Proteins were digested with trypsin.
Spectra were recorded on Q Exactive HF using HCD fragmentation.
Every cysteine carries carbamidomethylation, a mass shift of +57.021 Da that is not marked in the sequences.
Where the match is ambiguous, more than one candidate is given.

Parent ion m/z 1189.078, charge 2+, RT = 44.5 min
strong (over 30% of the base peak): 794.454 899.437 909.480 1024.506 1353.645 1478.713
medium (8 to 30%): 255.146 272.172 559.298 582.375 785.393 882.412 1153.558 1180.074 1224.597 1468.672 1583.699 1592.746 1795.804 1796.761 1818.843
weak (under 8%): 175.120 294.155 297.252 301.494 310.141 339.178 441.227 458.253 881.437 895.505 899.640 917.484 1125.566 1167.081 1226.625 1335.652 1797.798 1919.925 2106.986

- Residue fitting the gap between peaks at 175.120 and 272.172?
  Observed 97.052, residue mass 97.053, matched to proline (P).

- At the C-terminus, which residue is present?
  Arginine, R.

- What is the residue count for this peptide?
  21 amino acid residues.

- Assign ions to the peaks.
  y1 +R	175.120
y2 +P	272.172
y3 +W	458.253
y4 +T	559.298
y6 +PE	785.393
y7 +N	899.437
y10 +PID	1224.597
y11 +E	1353.645
y12 +D	1468.672
y13 +D	1583.699
y15 +PD	1795.804
b6	582.375
b8 +PD	794.454
b9 +D	909.480
b10 +D	1024.506
b11 +E	1153.558
b14 +PID	1478.713
b15 +N	1592.746
b17 +PE	1818.843
b18 +T	1919.925
y2-17	255.146
y3-17	441.227
y7-18	881.437
y7-17	882.412
y11-18	1335.652
precursor-18^2+	1180.074

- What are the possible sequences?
  ILAGARPDDDEPIDNPETWPR
Conf.: very high

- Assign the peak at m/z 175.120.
  The m/z 175.120 peak is y1, meaning the last residue (R), charge 1+.

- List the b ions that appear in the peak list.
  b6, b8, b9, b10, b11, b14, b15, b17 and b18.

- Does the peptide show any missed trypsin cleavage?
  Zero.